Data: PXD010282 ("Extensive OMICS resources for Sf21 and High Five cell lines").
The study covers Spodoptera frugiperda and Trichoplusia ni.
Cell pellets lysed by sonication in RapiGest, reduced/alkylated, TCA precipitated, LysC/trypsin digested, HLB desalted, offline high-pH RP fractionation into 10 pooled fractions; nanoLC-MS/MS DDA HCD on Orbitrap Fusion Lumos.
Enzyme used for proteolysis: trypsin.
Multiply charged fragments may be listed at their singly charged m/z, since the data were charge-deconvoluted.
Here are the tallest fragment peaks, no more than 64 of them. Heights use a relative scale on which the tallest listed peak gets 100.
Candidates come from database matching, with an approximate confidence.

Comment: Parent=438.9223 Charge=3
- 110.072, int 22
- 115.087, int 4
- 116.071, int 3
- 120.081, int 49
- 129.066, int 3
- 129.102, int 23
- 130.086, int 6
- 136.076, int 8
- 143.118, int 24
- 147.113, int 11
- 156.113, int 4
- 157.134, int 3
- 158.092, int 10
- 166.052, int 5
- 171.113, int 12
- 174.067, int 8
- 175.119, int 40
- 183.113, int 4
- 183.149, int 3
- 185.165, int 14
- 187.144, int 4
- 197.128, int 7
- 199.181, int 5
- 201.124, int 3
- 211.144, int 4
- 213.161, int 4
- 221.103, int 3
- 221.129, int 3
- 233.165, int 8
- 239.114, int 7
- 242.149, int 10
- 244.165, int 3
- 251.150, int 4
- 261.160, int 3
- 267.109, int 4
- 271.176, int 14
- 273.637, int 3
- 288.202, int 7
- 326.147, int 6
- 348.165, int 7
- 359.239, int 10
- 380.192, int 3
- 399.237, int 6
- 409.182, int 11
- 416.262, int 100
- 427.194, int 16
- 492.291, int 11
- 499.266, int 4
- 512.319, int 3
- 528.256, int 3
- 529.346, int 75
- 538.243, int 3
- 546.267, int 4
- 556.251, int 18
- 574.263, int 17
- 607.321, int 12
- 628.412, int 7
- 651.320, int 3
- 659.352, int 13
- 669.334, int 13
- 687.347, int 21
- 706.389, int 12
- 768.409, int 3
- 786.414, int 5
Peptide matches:
  STHTFLVLGALR: 99%
Modifications: none | Chemical formula: C60H99N17O16 | Precursor error: -0.4 ppm | Bond coverage: 9 of 11 | Observed mass: 1313.745 Da
Identified fragments: imm H (110.07), imm F (120.08), internal-GA (129.07), internal-LG-CO (143.12), y1-NH3 (158.09), internal-LG (171.11), y1 (175.12), internal-LV-CO (185.17), internal-LV (213.16), internal-TH-H2O (221.10), internal-FL-CO (233.17), internal-TH (239.11), internal-LGA (242.15), internal-FL (261.16), y2-NH3 (271.18), y2 (288.20), b3 (326.15), y3 (359.24), y4-NH3 (399.24), b4-H2O (409.18), y4 (416.26), b4 (427.19), internal-HTFL (499.27), y5-NH3 (512.32), y5 (529.35), a5 (546.27), b5-H2O (556.25), b5 (574.26), y6 (628.41), a6 (659.35), b6-H2O (669.33), b6 (687.35), b7-H2O (768.41), b7 (786.41)